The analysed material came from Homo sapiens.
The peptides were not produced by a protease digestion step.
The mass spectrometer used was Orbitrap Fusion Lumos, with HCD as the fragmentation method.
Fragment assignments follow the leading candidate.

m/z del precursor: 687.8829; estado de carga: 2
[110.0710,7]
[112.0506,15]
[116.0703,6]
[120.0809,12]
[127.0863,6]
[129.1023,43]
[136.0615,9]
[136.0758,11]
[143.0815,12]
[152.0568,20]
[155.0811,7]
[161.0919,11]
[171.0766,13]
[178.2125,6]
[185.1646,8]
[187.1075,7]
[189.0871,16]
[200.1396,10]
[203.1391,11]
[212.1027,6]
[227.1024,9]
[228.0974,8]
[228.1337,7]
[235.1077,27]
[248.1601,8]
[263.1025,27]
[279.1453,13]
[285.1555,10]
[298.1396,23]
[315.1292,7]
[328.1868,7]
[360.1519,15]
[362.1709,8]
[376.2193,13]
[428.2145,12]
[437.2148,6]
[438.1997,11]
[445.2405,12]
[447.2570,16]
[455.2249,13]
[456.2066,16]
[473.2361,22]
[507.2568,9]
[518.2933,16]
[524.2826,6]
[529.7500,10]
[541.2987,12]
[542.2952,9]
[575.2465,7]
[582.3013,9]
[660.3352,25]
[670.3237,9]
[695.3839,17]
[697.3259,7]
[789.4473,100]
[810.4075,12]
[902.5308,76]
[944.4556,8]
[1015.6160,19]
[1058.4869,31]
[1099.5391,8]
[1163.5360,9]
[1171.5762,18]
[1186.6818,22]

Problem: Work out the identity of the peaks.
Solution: 161.09: a2; 171.08: b2-H2O; 189.09: b2; 228.10: b3-H2O; 248.16: y2; 285.16: int. GNL; 360.15: b4; 376.22: y4; 445.24: a5; 447.26: y5; 455.22: b5-H2O; 456.21: b5-NH3; 473.24: b5; 518.29: y6; 789.45: y9; 902.53: y10; 1015.62: y11; 1186.68: y13

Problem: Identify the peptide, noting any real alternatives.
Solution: STGNLITGLAAGAKT
Confidence in the match: 99%
Other candidates: none found

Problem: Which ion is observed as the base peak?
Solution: m/z 789.4473 represents y9, namely the last 9 residues (TGLAAGAKT), charge 1+.

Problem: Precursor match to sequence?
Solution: The theoretical value, m/z 687.8830, yields a relative error of -0.1 ppm.